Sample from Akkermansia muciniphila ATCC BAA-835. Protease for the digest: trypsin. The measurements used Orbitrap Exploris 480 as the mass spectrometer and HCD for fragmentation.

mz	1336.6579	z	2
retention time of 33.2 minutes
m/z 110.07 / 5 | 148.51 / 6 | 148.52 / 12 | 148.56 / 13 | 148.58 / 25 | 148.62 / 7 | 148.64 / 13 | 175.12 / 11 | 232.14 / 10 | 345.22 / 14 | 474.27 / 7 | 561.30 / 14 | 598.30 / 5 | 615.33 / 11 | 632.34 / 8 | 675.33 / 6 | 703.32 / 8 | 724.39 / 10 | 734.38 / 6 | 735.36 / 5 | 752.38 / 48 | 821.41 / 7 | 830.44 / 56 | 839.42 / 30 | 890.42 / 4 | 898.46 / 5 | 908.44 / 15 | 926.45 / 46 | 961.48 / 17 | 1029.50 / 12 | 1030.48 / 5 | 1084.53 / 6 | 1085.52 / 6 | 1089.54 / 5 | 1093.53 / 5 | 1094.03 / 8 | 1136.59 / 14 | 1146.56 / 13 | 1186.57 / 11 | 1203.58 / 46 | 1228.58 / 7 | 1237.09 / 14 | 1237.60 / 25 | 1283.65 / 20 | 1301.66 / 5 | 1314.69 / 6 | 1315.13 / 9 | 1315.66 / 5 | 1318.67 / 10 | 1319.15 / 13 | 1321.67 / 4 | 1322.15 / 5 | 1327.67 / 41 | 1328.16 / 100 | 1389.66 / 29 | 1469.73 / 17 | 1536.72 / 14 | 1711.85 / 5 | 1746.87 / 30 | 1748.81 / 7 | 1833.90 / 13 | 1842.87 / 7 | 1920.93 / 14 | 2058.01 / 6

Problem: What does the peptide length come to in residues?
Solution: Peptide length = 24 residues.

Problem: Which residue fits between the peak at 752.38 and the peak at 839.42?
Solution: The difference is 87.04, which corresponds to serine (S), residue mass 87.03.

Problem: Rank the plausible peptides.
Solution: AKTWQHSSPLFWGGQMPTASELGR
Match probability: 99%
Alternatives: n/a

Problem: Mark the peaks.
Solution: 110.07 imm H | 175.12 y1 | 232.14 y2 | 345.22 y3 | 474.27 y4 | 561.30 y5 | 598.30 b5-NH3 | 615.33 b5 | 632.34 y6 | 724.39 a6 | 734.38 b6-H2O | 752.38 b6 | 821.41 b7-H2O | 830.44 y8 | 839.42 b7 | 898.46 a8 | 908.44 b8-H2O | 926.45 b8 | 961.48 y9 | 1029.50 y19++ | 1084.53 y20-H2O++ | 1089.54 y10 | 1093.53 y20++ | 1094.03 y20++ M+1 | 1136.59 b10 | 1146.56 y11 | 1186.57 y21++ | 1203.58 y12 | 1228.58 y22-NH3++ | 1237.09 y22++ | 1237.60 y22++ M+1 | 1283.65 b11 | 1327.67 parent-H2O++ | 1328.16 parent-NH3++ | 1389.66 y13 | 1469.73 b12 | 1536.72 y14 | 1711.85 b15 | 1746.87 y16 | 1833.90 y17 | 1842.87 b16 | 1920.93 y18 | 2058.01 y19

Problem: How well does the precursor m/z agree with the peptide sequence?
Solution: Expected m/z 1336.6555; deviation +1.8 ppm.